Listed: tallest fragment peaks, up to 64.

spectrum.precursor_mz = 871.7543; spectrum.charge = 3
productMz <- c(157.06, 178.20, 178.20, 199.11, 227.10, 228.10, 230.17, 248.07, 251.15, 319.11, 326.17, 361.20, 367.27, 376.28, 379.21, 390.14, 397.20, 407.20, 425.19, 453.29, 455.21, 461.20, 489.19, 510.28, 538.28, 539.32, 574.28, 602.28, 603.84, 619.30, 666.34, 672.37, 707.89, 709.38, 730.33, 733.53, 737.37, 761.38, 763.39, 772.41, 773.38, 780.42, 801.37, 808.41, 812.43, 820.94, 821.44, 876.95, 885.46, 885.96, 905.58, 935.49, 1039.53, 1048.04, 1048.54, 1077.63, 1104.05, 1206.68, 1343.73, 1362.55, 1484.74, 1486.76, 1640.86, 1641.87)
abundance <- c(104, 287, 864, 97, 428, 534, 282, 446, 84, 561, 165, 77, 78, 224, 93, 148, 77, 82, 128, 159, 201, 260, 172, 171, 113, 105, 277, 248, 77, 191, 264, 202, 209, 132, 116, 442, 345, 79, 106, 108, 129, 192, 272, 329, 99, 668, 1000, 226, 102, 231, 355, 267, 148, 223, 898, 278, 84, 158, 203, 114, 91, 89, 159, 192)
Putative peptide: SC[+57.0215]AAEPEVEPEAHEGDGDK[+229.1629]K[+229.1629] (confidence 0.99)
Mods: carbamidomethylation on C2, a TMT 6/10/11-plex tag on K19 and a TMT 6/10/11-plex tag on K20 | Molecular formula: C103[13C]8H175N27[15N]2O41S | Calculated mass: 2612.2430 Da | Error: -0.7 ppm | Share of listed intensity explained: 46% | Bond coverage: 14 of 19 | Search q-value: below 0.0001 | Source protein: Hepatoma-derived growth factor (Hdgf, P51859) | Protein positions: 107-126 | Organism: Mus musculus | Stretches of unproven order: S1-C2, P6-V8, G15-D16, G17-D18
Peak annotations:
cleaved tag 230.17
b2 248.07
b3 319.11
int PEV 326.17
y2++ 367.27
y1 376.28
b4 390.14
y4++ 453.29
int EPEV 455.21
y6++ 539.32
y7++ 603.84
y8++ 672.37
y9++ 707.89
y2 733.53
y10++ 772.41
y11++ 820.94
y11++ M+1 821.44
y12++ 885.46
y4 905.58
y15-NH3++ 1039.53
y15++ 1048.04
y6 1077.63
y16-NH3++ 1104.05
y7 1206.68
y8 1343.73
y11 1640.86
y11 M+1 1641.87

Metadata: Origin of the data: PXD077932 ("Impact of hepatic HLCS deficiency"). The biological material was derived from Mus musculus. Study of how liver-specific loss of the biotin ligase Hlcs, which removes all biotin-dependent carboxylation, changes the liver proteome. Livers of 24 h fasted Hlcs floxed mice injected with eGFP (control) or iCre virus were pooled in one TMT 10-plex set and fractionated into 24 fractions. Experimental condition: run type: fraction series; material: liver; genotype: Hlcs floxed; time: 24 h fasted; tmt mix: eGFP-injected control and iCre-injected Hlcs liver knockout; fraction: 13. The digesting enzyme was trypsin. Fragmentation: HCD; instrument: Orbitrap Fusion Lumos.